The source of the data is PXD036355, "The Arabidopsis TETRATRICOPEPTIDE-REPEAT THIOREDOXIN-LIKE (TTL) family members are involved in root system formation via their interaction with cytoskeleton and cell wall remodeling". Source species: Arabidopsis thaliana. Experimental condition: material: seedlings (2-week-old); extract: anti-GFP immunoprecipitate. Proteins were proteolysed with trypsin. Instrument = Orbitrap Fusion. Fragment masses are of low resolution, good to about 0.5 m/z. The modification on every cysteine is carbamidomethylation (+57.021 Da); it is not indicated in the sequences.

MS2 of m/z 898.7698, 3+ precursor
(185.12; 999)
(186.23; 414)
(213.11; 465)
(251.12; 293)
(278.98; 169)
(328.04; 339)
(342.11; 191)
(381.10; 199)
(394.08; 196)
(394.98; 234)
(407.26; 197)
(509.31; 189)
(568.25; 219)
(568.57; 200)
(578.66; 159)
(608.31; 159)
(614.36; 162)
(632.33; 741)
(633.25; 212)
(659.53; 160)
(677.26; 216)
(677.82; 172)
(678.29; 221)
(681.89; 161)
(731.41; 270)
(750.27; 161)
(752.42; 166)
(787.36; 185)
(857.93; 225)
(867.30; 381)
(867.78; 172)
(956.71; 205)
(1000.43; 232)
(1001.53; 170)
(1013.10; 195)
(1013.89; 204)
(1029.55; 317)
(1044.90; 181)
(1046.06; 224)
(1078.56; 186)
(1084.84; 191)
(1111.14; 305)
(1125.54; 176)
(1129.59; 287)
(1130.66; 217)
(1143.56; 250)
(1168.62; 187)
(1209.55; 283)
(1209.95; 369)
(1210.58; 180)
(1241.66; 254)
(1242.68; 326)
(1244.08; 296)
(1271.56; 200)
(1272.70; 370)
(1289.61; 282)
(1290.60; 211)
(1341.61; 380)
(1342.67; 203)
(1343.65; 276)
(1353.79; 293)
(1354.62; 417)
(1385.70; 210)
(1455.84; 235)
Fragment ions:
185.12 a2
213.11 b2
328.04 b3
407.26 y3
614.36 y5-H2O
632.33 y5
633.25 y5 isotope
659.53 y17^3
677.26 y12^2
857.93 y15-H2O^2
867.30 y15^2
1044.90 y18^2
1241.66 y21^2
1341.61 b11
1342.67 b11 isotope
Call: VLDFMLGWHLEPTTSGDYPQIM[+15.9949]K, probable, 90%
Mods: oxidation on M22
Theoretical neutral mass: 2693.2869 Da
Bonds covered: 8 of 22
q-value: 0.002
Precursor neutral mass: 2693.288 Da